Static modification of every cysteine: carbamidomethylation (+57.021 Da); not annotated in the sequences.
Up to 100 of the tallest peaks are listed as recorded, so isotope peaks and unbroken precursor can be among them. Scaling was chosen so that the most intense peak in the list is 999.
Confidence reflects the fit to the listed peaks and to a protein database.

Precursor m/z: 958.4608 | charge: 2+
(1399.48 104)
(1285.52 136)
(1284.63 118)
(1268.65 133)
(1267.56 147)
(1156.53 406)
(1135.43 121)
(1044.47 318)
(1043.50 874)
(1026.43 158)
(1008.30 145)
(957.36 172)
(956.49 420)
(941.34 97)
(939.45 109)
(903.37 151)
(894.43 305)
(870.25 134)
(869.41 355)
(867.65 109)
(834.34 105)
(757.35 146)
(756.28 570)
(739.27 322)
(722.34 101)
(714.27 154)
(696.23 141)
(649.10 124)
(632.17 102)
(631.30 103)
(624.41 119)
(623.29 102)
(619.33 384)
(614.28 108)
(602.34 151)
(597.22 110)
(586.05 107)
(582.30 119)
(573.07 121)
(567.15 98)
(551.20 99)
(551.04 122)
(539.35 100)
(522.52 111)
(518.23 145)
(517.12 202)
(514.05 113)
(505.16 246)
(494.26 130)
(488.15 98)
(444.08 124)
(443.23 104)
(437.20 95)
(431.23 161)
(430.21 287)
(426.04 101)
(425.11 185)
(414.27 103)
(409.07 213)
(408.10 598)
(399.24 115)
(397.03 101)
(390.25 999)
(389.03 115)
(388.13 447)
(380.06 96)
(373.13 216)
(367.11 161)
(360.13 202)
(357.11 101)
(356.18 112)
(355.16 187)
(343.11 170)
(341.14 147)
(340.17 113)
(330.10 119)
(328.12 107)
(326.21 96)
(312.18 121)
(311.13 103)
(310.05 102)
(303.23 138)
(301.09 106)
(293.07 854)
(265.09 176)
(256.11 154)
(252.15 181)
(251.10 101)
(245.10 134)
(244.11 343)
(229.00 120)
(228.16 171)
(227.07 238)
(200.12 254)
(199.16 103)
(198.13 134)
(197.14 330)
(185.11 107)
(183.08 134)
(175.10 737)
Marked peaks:
- 175.10: y1 +R
- 303.23: y2 +K
- 390.25: y3 +S
- 505.16: y4 +D
- 619.33: y5 +N
- 756.28: y6 +H
- 869.41: y7 +L
- 1043.50: y9 +SS
- 1156.53: y10 +L
- 1284.63: y11 +Q
- 388.13: b3 +(-17.03)-QIY
- 517.12: b4 +E
- 632.17: b5 +D
- 373.13: y3-NH3
- 739.27: y6-NH3
- 939.45: y8-NH3
- 1026.43: y9-NH3
- 1267.56: y11-NH3
- 614.28: b5-H2O
- 197.14: a2
- 360.13: a3
- 389.03: b3 13C
- 757.35: y6 13C
- 870.25: y7 13C
- 1044.47: y9 13C
- 1268.65: y11-NH3 13C
Peptide: (-17.03)-QIYEDQLSSLHNDSKR
P(correct): 99%
Mods: cyclisation to pyroglutamate on the N-terminus
Elemental formula: C81H126N24O30
Calculated mass: 1914.9072 Da
Mass error: -0.1 ppm
Matched intensity: 41%
Bond coverage: 12 of 15
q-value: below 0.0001
Species: Escherichia coli
Precursor neutral mass: 1914.907 Da

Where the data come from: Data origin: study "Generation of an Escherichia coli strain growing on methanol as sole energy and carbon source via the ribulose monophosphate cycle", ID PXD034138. The sample was obtained from Escherichia coli. The digesting enzyme was trypsin. The mass spectrometer was Orbitrap Fusion Lumos. Low-resolution MS/MS; allow 0.5 m/z on fragment masses.